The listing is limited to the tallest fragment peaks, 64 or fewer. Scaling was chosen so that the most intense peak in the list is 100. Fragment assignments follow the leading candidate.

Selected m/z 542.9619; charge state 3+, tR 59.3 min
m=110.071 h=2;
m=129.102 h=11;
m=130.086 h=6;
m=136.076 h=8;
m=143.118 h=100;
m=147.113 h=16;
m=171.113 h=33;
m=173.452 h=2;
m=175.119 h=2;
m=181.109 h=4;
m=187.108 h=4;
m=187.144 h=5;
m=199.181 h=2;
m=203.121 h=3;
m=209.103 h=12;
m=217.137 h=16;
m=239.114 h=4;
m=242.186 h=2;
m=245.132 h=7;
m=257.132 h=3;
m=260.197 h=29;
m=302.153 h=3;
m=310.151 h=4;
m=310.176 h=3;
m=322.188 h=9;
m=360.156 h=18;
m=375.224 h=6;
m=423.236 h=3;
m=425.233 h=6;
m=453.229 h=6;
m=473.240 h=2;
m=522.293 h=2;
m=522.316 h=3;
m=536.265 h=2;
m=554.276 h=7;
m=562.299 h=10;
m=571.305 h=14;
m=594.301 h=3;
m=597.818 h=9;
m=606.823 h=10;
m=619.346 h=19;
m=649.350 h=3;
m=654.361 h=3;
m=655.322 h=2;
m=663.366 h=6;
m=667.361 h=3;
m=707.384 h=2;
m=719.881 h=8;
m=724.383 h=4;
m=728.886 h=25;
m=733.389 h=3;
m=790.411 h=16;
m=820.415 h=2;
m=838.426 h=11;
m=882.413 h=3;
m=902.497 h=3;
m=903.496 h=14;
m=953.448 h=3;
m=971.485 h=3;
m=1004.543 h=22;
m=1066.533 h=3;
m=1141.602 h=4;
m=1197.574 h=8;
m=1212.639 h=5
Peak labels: [(143.118, "a2+"), (171.113, "b2+"), (260.197, "y2+"), (728.886, "y13++"), (1004.543, "y9+"), (619.346, "y5+"), (360.156, "PFD internal"), (790.411, "y7+"), (217.137, "MI-CO internal"), (147.113, "y1+"), (903.496, "y8+"), (571.305, "y10++"), (209.103, "AH internal"), (129.102, "y1-H2O+"), (606.823, "y11++"), (562.299, "y10-H2O++"), (597.818, "y11-H2O++"), (322.188, "IAH internal"), (719.881, "y13-H2O++"), (245.132, "MI internal"), (453.229, "MIAH internal"), (663.366, "y12++"), (375.224, "y3+"), (130.086, "y1-NH3+"), (1212.639, "y11+"), (1141.602, "y10+"), (724.383, "b7+"), (310.151, "AHT internal"), (181.109, "AH-CO internal"), (239.114, "HT internal"), (310.176, "y5++"), (302.153, "b3+"), (654.361, "y12-H2O++"), (733.389, "y6+"), (423.236, "IAHT internal"), (242.186, "y2-H2O+"), (522.293, "y4+"), (110.071, "imm H"), (473.240, "PFDI internal")]
Suggested sequence: AVMIAHTLGNPFDIK
Confidence in the match: confident
Mods: none
Chemical formula: C74H119N19O20S
Precursor error: +2.4 ppm
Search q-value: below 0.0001
Species: Sulfurospirillum multivorans
Precursor neutral mass: 1625.864 Da

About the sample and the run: Organisms in this study: Sulfurospirillum multivorans and Sulfurospirillum cavolei NBRC 109482. Experimental condition: material: cells; extract: crude extract, short SDS gel cleanup. Protease: trypsin. Fragmentation was carried out by HCD, with Orbitrap Fusion as the instrument.